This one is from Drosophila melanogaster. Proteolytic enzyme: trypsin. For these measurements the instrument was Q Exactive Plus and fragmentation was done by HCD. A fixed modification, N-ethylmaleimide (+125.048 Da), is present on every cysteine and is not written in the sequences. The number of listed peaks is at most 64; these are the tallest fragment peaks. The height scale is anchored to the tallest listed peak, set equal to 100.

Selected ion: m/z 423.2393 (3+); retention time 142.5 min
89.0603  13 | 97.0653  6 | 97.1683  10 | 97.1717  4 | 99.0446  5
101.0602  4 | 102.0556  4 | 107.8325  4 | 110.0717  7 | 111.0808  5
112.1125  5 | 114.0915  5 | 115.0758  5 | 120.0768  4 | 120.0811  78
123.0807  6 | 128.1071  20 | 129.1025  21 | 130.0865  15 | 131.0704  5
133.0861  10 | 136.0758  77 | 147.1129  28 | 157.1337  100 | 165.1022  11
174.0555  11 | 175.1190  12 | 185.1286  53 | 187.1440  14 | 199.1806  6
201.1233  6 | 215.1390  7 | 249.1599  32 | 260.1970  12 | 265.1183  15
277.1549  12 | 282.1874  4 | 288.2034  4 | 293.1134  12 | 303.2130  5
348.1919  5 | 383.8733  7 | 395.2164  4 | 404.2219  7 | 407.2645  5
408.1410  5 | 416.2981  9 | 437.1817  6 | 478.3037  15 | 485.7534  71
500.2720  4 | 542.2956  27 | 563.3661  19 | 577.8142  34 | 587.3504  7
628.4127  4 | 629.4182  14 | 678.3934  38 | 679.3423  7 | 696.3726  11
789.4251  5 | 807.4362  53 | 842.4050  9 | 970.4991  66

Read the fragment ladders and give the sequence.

The precursor ion (m/z 423.2393, charge 3+) has a neutral mass of 1266.696 Da.

The y series goes from the C-terminus, and its starting value is water plus a proton (19.018):
y1 147.1129: +128.0951 = K
y2 303.2130: +156.1001 = R
y3 416.2981: +113.0851 = L/I
y4 563.3661: +147.0680 = F
y5 678.3934: +115.0273 = D
y6 807.4362: +129.0428 = E
y7 970.4991: +163.0629 = Y
From the last y ion to the whole peptide (MH+): 297.20 = unidentified residues

These singly charged ions give only part of the sequence: (297.20 Da)YEDFLRK. Read L as L or I.

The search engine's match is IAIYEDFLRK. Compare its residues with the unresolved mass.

- IAI: calculated 297.205, observed 297.20
The peptide's calculated mass is 1266.697 Da.

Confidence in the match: almost certain
Interpreted peaks: imm. E 102.0556, imm. F 120.0811, y1-H2O 129.1025, y1-NH3 130.0865, imm. Y 136.0758, y1 147.1129, a2 157.1337, b2 185.1286, internal-IY-CO 249.1599, internal-YE-CO 265.1183, internal-IY 277.1549, y4++ 282.1874, internal-YE 293.1134, y2 303.2130, internal-AIY 348.1919, y6-H2O++ 395.2164, y6++ 404.2219, internal-YED 408.1410, y3 416.2981, y7++ 485.7534, y8++ 542.2956, y4 563.3661, y9++ 577.8142, y5 678.3934, y6-H2O 789.4251, y6 807.4362, y7 970.4991